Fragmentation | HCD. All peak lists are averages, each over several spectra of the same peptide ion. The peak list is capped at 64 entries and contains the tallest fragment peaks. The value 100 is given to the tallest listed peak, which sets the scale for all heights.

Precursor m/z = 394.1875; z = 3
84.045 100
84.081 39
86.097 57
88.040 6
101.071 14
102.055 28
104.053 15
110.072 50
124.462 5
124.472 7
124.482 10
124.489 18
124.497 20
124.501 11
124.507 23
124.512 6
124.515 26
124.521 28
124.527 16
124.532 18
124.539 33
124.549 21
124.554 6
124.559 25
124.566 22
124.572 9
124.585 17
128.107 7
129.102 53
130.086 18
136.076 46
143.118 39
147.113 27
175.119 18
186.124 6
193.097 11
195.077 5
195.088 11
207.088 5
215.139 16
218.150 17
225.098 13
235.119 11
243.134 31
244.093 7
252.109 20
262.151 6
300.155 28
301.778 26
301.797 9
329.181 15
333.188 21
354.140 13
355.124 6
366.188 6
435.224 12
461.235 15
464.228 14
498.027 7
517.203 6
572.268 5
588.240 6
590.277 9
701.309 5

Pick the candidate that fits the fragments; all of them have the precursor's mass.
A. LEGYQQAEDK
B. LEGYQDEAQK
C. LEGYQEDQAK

Choice C, LEGYQEDQAK. In terms of matched b and y ions, the counts are 4 for A, 4 for B and 6 for C.

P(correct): 99%
Ion assignments:
y1 +K 147.113
y2 +A 218.150
y4 +DQ 461.235
y5 +E 590.277
b2 +LE 243.134
b3 +G 300.155
y1-18 129.102
y1-17 130.086
y3-17 329.181
y5-18 572.268
y6-17 701.309
a2 215.139
E-18 immonium 84.045
K-17 immonium 84.081
L/I immonium 86.097
D immonium 88.040
Q immonium 101.071
E immonium 102.055
Y immonium 136.076